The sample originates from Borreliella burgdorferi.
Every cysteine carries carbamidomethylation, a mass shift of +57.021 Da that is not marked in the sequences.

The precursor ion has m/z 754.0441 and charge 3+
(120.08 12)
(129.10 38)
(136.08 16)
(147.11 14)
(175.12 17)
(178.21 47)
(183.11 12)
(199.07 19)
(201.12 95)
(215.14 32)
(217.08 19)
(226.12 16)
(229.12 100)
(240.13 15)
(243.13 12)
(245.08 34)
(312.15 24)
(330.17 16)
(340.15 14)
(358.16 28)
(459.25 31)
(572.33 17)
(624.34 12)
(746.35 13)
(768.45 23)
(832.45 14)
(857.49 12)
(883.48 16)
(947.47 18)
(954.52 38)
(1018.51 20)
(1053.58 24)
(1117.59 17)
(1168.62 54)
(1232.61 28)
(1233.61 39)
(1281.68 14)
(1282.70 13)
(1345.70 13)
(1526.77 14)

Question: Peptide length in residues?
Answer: The peptide is 19 residues long.

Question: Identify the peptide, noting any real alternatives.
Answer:
1) VELSELDEIDVADM[+15.9949]LLHFR - confident, 99%

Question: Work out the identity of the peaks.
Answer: 120.08 (immonium F); 175.12 (y1); 201.12 (a2); 229.12 (b2); 312.15 (ELS-H2O internal); 330.17 (ELS internal); 340.15 (ELD-H2O internal); 358.16 (ELD internal); 459.25 (y3); 572.33 (y4); 768.45 (y6-CH4SO); 832.45 (y6); 883.48 (y7-CH4SO); 947.47 (y7); 954.52 (y8-CH4SO); 1018.51 (y8); 1053.58 (y9-CH4SO); 1117.59 (y9); 1168.62 (y10-CH4SO); 1232.61 (y10); 1233.61 (y10 13C); 1281.68 (y11-CH4SO); 1282.70 (y11-CH4SO 13C); 1345.70 (y11)

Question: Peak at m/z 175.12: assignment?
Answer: m/z 175.12 is y1: the last residue (R), charge 1+.